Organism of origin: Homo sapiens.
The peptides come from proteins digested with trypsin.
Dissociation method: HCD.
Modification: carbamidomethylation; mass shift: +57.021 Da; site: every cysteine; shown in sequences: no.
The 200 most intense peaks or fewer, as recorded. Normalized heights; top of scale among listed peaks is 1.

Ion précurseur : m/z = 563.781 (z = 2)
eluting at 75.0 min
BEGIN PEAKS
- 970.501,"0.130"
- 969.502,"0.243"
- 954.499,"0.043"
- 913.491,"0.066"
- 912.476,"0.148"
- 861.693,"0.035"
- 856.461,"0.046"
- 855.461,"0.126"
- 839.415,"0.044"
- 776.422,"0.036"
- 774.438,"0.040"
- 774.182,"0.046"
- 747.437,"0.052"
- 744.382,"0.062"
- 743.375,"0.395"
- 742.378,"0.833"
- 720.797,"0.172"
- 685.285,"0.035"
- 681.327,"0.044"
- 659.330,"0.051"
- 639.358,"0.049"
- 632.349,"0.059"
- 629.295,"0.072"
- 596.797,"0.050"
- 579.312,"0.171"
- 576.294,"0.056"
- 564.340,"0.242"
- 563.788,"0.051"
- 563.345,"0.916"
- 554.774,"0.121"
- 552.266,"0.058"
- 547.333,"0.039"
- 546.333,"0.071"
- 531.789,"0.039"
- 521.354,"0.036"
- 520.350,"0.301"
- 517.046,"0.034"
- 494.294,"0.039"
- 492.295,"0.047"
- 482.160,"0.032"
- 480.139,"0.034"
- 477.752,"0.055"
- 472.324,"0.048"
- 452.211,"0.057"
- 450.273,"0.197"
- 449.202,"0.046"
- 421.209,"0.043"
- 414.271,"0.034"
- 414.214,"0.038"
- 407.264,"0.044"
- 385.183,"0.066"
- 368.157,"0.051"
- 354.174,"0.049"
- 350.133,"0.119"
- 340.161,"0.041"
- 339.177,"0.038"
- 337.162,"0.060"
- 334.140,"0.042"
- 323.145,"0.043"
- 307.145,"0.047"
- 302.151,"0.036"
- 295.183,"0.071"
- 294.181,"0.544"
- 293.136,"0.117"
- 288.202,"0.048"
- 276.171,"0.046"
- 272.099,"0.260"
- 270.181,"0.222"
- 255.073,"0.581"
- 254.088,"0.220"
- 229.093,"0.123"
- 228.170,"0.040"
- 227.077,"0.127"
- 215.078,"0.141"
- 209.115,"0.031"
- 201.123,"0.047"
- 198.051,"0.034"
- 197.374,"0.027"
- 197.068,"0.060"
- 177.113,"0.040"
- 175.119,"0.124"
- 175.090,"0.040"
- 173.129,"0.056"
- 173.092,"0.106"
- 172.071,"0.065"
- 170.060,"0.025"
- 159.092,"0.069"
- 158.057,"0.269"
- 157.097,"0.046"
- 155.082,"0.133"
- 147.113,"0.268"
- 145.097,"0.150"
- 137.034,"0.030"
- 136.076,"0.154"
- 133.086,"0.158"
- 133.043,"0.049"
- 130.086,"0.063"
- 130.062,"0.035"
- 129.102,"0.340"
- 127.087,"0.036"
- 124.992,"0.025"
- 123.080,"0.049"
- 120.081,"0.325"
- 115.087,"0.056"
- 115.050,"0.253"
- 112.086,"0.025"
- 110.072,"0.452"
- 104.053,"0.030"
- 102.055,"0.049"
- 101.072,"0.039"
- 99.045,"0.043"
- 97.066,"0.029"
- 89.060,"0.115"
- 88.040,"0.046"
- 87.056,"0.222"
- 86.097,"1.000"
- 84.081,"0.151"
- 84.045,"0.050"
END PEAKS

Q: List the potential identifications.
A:
* (+43.01)-NGGIYEGVFK (confident, 99%)

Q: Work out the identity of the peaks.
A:
| m/z | ion |
|---|---|
| 84.045 | imm. E-H2O |
| 84.081 | imm. K-NH3 |
| 86.097 | imm. L/I |
| 87.056 | imm. N |
| 102.055 | imm. E |
| 115.050 | int(GG) |
| 120.081 | imm. F |
| 129.102 | y1-H2O |
| 130.062 | a1 |
| 130.086 | y1-NH3 |
| 136.076 | imm. Y |
| 147.113 | y1 |
| 157.097 | int(GV) |
| 158.057 | b1 |
| 197.068 | b2-H2O |
| 198.051 | b2-NH3 |
| 215.078 | b2 |
| 254.088 | b3-H2O |
| 255.073 | b3-NH3 |
| 272.099 | b3 |
| 276.171 | y2-H2O |
| 294.181 | y2 |
| 295.183 | y2 isotope |
| 350.133 | int(YEG) |
| 368.157 | b4-NH3 |
| 385.183 | b4 |
| 449.202 | int(YEGV) |
| 450.273 | y4 |
| 554.774 | prec-H2O²⁺ |
| 579.312 | y5 |
| 742.378 | y6 |
| 743.375 | y6 isotope |
| 744.382 | y6 2nd isotope |
| 855.461 | y7 |
| 856.461 | y7 isotope |
| 912.476 | y8 |
| 969.502 | y9 |
| 970.501 | y9 isotope |

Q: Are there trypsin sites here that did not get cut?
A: No site was missed.

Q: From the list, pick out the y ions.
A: y1, y2, y4, y5, y6, y7, y8 and y9.